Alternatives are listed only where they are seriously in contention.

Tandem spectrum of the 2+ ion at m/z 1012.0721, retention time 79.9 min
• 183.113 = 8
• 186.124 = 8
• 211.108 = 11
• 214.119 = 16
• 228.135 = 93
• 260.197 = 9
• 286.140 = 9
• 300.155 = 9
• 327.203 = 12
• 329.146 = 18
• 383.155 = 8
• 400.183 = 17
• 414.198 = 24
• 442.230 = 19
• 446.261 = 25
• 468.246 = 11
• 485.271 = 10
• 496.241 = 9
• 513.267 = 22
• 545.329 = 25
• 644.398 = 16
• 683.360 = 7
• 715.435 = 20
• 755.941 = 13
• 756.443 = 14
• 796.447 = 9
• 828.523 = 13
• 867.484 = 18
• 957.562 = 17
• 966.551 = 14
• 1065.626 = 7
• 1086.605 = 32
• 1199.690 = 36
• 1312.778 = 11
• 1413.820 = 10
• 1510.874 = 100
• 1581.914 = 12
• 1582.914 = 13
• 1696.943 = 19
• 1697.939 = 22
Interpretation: LNVDAPTLLEELAVVGEIK
Conf.: 0.99
Chemical formula: C91H155N21O30
Calculated monoisotopic mass: 2022.1249 Da
Error: +2.4 ppm
Intensity explained: 87%
Backbone bonds with an ion: 15 of 18
Protein match: Hemin-degrading factor (GPY51_01925, A0A6L9JJ53)
Location: 47-65
Organism: Photorhabdus laumondii
Residues whose order the peaks leave open: L1-N2, G16-E17, I18-K19
Peaks accounted for:
1510.87: y14
228.14: b2
1199.69: y11
1086.61: y10
545.33: y5
446.26: y4
1697.94: y16 isotope
513.27: b5
715.44: y7
442.23: b4
1696.94: y16
329.15: NVD internal
400.18: NVDA internal
957.56: y9
644.40: y6
214.12: NV internal
756.44: y14++ isotope
828.52: y8
1582.91: y15 isotope
755.94: y14++
1581.91: y15
327.20: b3
1312.78: y12
211.11: b2-NH3
485.27: a5
1413.82: y13
286.14: VDA internal
300.16: GEI internal
260.20: y2
496.24: b5-NH3
186.12: NV-CO internal
683.36: PTLLEE internal

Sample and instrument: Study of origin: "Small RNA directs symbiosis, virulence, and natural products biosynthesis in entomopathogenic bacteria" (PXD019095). The sample was obtained from Photorhabdus laumondii. Protein digestion was performed with trypsin. Spectra were acquired on Q Exactive.